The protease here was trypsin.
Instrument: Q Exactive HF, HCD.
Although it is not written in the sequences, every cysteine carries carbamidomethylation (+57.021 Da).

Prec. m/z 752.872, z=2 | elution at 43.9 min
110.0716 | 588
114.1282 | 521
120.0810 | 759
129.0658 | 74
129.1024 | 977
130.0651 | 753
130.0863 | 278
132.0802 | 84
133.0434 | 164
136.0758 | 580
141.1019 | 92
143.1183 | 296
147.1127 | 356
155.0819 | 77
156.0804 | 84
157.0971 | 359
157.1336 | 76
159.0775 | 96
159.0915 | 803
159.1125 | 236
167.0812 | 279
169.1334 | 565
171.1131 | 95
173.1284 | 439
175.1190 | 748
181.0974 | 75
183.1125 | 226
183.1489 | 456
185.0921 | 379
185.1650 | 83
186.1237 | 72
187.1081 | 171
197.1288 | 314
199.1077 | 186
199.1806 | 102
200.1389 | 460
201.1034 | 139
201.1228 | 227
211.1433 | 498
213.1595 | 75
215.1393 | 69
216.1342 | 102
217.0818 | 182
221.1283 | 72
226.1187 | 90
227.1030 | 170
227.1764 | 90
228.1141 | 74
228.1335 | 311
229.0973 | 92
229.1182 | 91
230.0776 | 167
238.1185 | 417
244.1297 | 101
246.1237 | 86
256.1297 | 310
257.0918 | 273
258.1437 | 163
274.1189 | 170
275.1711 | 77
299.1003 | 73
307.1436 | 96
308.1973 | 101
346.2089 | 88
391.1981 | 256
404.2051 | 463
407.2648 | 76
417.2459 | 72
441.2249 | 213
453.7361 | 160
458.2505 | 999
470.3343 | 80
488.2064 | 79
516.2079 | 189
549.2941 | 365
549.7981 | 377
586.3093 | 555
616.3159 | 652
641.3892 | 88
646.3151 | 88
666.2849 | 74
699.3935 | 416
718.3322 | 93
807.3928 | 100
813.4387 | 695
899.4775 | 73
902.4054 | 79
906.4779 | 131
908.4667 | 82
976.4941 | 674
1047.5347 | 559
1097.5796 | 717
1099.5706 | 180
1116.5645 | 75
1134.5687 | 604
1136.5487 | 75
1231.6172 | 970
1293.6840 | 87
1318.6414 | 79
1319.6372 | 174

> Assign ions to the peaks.
175.1190 is y1; 458.2505 is y3; 586.3093 is y4; 699.3935 is y5; 813.4387 is y6; 976.4941 is y7; 1047.5347 is y8; 1134.5687 is y9; 1231.6172 is y10; 616.3159 is y10^2; 1318.6414 is y11; 274.1189 is b2; 441.2249 is y3-NH3; 1116.5645 is y9-H2O; 902.4054 is b8-NH3; 246.1237 is a2; 238.1185 is int(PSA-H2O); 256.1297 is int(PSA); 391.1981 is int(YNI); 646.3151 is int(PSAYNI); 136.0758 is Y immonium; 159.0915 is W immonium

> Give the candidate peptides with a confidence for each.
  WSPSAYNIQPWR - 99%